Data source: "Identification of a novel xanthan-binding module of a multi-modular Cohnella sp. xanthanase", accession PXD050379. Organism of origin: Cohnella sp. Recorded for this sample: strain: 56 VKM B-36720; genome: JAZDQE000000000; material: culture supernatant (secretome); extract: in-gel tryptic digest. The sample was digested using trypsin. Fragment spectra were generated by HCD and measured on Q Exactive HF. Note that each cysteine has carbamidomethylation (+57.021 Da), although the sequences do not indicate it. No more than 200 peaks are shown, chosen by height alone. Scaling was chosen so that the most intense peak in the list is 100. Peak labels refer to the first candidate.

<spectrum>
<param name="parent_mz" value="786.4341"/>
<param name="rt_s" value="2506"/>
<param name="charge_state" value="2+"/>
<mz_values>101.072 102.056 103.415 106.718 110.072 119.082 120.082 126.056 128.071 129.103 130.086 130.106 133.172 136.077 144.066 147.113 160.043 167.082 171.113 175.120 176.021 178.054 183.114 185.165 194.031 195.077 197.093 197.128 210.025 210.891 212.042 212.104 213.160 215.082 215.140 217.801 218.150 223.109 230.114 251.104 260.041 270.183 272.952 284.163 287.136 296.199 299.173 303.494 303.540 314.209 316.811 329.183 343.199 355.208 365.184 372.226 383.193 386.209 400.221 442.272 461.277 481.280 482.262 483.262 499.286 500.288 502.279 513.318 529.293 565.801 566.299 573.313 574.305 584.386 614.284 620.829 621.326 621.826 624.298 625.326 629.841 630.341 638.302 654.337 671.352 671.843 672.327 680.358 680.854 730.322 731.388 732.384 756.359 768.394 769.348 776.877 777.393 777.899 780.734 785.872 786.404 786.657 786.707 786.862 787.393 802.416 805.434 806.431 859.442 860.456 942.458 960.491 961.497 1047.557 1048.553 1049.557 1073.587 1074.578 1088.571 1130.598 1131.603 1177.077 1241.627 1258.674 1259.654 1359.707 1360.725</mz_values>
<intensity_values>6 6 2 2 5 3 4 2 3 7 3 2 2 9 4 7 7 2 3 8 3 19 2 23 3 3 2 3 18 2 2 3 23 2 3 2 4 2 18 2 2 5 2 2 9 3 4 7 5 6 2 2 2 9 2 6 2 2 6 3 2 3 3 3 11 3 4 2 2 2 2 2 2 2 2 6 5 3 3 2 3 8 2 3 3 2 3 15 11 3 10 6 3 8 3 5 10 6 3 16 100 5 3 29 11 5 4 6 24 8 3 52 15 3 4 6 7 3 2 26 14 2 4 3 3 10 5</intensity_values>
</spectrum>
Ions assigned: y1 147.113, y2 218.150, y3 355.208, y4 502.279, y5 573.313, y6 630.341, y7 731.388, y8 802.416, y9 859.442, y10 960.491, y11 1073.587, y12 1130.598, y12 2+ 565.801, y13 1258.674, y13 2+ 629.841, y14 1359.707, y14 2+ 680.358, b2 213.160, b3 314.209, b4 442.272, b5 499.286, y1-H2O 129.103, y1-NH3 130.086, y13-NH3 1241.627, y13-H2O 2+ 620.829, y14-H2O 2+ 671.352, y14-NH3 2+ 671.843, b3-H2O 296.199, b5-H2O 481.280, b5-NH3 482.262, a2 185.165, int. GI 171.113, int. IT-H2O 197.128, int. TQ-H2O 212.104, int. IT 215.140, int. TQ 230.114, int. TQG 287.136, int. QGI 299.173, int. GITG 329.183, int. ITQ 343.199, int. ITQG 400.221, imm(Q) 101.072, imm(H) 110.072, imm(F) 120.082, y1-H2O 13C 130.106, b5 13C 500.288, y12 2+ 13C 566.299, y13-H2O 2+ 13C 621.326, y13-H2O 2+ 13C2 621.826, y14 2+ 13C 680.854, y10 13C 961.497, y12 13C 1131.603
Top candidate: VITQGITGATGAFHAK, 99%
Modifications: none
Chemical formula: C70H114N20O21
Monoisotopic mass: 1570.8467 Da
Precursor error: +4.4 ppm
Bond coverage: 14 of 15
From protein: Succinate--CoA ligase [ADP-forming] subunit alpha (sucD, A0ABT6THC8)
Protein positions: 11-26
Observed mass: 1570.854 Da
Order not shown by the fragments: V1-I2